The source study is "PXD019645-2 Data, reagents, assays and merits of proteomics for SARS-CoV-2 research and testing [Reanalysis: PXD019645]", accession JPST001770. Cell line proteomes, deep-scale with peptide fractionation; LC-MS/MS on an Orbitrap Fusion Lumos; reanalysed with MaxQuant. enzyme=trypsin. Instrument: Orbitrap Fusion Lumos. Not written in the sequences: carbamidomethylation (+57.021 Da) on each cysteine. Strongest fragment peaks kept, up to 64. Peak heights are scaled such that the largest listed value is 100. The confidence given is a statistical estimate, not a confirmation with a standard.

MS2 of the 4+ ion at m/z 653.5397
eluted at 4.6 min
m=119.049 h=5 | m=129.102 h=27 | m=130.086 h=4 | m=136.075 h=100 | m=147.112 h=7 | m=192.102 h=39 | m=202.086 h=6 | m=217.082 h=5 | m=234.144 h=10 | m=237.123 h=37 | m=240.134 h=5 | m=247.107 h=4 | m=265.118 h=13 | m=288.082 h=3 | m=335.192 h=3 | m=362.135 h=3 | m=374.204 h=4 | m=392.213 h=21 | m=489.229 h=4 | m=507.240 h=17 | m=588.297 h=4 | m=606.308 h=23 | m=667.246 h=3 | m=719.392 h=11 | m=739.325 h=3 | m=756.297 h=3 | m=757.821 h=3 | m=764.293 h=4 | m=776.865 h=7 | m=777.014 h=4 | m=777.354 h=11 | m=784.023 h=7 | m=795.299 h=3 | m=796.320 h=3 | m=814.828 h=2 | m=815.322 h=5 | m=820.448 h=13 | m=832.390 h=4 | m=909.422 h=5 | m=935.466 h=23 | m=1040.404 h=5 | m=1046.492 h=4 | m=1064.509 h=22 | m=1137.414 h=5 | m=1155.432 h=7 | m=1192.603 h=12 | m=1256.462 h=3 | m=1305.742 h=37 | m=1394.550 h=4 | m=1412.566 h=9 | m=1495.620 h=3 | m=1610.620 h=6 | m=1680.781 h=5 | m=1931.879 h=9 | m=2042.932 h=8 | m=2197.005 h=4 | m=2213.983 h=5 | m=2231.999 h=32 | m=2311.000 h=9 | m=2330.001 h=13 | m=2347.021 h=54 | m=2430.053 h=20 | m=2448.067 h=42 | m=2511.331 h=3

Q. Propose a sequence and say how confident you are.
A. YTDGDQNHQSGSEKEDTIVDGTSK (high)

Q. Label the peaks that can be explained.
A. Imm-Y 136.075, y22 2347.021, y23 2448.067, a2 237.123, y21 2231.999, y1-H2O 129.102, y6 606.308, y9 935.466, y10 1064.509, y4 392.213, y23-H2O 2430.053, y5 507.240, y22-NH3 2330.001, b2 265.118, y11 1192.603, y7 719.392, y2 234.144, y18 1931.879, y19-NH3 2042.932, y15²⁺ 776.865, y1 147.112, y17²⁺ 909.422, y21-H2O 2213.983, int(TD) 217.082, y16 1680.781, y16-NH3²⁺ 832.390, y4-H2O 374.204, y10-H2O 1046.492, y1-NH3 130.086, b2-H2O 247.107, y6-H2O 588.297, b3-H2O 362.135, int(DGD) 288.082, y3 335.192

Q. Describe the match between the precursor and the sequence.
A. The deviation from the calculated m/z of 653.5402 is -0.8 ppm.

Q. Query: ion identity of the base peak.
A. That peak, m/z 136.075, is Imm-Y: the immonium ion of tyrosine.